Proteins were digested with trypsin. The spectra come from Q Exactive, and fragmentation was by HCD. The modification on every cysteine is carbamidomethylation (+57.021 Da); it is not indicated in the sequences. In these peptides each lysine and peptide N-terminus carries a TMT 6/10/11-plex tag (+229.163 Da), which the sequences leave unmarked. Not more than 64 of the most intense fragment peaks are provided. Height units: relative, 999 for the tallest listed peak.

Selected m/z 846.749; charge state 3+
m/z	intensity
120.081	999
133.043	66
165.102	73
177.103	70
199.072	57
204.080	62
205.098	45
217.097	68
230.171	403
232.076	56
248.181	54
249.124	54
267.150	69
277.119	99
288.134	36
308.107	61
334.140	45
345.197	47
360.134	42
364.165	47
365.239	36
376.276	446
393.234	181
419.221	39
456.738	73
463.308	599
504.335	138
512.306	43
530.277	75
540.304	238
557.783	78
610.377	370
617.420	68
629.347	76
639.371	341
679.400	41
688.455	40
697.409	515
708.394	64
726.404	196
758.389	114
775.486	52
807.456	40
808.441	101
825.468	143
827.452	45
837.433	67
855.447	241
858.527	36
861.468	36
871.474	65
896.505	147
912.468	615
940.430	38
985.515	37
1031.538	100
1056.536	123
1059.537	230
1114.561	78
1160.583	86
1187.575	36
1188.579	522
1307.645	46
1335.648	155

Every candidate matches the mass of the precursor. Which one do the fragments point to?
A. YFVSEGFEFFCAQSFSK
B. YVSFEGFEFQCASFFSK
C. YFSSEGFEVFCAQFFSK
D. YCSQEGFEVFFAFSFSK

Candidate A, YFVSEGFEFFCAQSFSK. In terms of matched b and y ions, the counts are 16 for A, 10 for B, 5 for C and 5 for D.

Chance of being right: 0.99
Fragment annotation:
120.08,imm. F
912.47,b_6
463.31,y_2
1188.58,b_8
697.41,y_4
376.28,y_1
230.17,whole tag
610.38,y_3
639.37,b_3
855.45,b_5
540.30,b_2
1059.54,b_7
726.40,b_4
393.23,b_1
1335.65,b_9
896.51,y_6
825.47,y_5
1056.54,y_7
808.44,y_5-NH3
1031.54,a_7
277.12,FE internal
1160.58,a_8
177.10,GF-CO internal
837.43,b_5-H2O
133.04,imm. C(cam)
708.39,b_4-H2O
204.08,CA-CO internal
308.11,FC internal
232.08,CA internal
249.12,FE-CO internal
1307.65,a_9
205.10,GF internal
334.14,EGF internal
827.45,a_5
512.31,a_2
360.13,CAQ internal
679.40,y_4-H2O
807.46,y_5-H2O
365.24,a_1